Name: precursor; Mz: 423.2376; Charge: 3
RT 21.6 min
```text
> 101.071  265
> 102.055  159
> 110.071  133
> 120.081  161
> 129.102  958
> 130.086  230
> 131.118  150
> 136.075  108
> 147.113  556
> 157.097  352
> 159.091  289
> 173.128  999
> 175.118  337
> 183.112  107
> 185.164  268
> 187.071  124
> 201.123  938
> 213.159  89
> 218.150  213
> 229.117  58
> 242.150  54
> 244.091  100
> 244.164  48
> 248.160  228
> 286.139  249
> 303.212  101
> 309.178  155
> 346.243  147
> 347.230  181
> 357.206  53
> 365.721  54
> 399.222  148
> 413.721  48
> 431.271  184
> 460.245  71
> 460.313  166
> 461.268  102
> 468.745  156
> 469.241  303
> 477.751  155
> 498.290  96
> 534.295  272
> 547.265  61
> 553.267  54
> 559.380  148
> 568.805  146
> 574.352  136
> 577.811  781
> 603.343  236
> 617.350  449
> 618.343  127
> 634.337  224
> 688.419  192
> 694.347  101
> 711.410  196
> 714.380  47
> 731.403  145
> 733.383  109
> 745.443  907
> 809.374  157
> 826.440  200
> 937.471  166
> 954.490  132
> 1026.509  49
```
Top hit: ISLQDHLDKAK (confidence 0.99)
Elemental formula: C55H94N16O18
Share of listed intensity explained: 53%
Backbone bonds with an ion: 10 of 10
Source protein: Hyaluronidase PH-20 (SPAM1, P38567)
Location: 118-128
Observed mass: 1266.691 Da
Stretches of unproven order: none
Assigned peaks: 101.071 imm. Q | 110.071 imm. H | 129.102 y1-H2O | 130.086 y1-NH3 | 147.113 y1 | 173.128 a2 | 183.112 b2-H2O | 201.123 b2 | 218.150 y2 | 229.117 LD internal | 242.150 LQ internal | 244.091 QD internal | 346.243 y3 | 413.721 y7^2+ | 461.268 y4 | 468.745 y8-H2O^2+ | 469.241 y8-NH3^2+ | 477.751 y8^2+ | 534.295 y9^2+ | 568.805 y10-H2O^2+ | 574.352 y5 | 577.811 y10^2+ | 694.347 b6 | 711.410 y6 | 826.440 y7 | 937.471 y8-NH3 | 954.490 y8

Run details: The sample comes from Homo sapiens. Experimental condition: material: ejaculated spermatozoa. Digestion of the proteins employed trypsin. Ion dissociation was performed by HCD.